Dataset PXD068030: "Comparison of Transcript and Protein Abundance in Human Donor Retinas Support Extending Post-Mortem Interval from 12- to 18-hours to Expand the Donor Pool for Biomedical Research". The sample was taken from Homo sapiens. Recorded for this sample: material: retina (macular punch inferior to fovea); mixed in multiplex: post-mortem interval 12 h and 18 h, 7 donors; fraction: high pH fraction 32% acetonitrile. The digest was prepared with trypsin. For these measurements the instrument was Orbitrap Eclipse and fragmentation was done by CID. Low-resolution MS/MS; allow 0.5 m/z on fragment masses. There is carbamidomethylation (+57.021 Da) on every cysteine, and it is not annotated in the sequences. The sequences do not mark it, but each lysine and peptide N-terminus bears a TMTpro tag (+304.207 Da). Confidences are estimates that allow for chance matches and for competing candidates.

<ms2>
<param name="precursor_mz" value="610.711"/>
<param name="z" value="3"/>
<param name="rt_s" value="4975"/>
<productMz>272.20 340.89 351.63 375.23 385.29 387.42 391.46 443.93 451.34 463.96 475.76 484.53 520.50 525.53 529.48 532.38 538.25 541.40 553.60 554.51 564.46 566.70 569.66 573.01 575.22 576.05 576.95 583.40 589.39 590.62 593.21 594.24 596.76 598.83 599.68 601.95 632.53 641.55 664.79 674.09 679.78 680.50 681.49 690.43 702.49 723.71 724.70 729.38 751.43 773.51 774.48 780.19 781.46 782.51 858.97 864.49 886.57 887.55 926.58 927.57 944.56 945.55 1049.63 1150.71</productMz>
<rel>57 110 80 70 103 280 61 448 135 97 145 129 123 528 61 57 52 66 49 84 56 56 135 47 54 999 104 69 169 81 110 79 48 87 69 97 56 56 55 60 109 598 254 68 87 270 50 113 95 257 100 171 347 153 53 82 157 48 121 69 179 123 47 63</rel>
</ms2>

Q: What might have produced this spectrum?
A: VQGLALYTPVVLPR [near certain]

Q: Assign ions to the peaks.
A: 576.05 = b8^2, 680.50 = y6, 525.53 = b7^2, 443.93 = b6^2, 781.46 = y7, 387.42 = b5^2, 723.71 = b11^2, 773.51 = b5, 681.49 = y6 iso1, 944.56 = y8, 780.19 = b12^2, 589.39 = b3, 886.57 = b6, 782.51 = y7 iso1, 520.50 = y9-H2O^2, 945.55 = y8 iso1, 926.58 = y8-H2O, 340.89 = y6^2, 385.29 = y3, 774.48 = b5 iso1, 463.96 = y8-H2O^2, 702.49 = b4, 583.40 = y5, 1150.71 = b8, 529.48 = y9^2, 391.46 = y7^2, 674.09 = b10^2, 532.38 = b2, 272.20 = y2, 887.55 = b6 iso1, 1049.63 = b7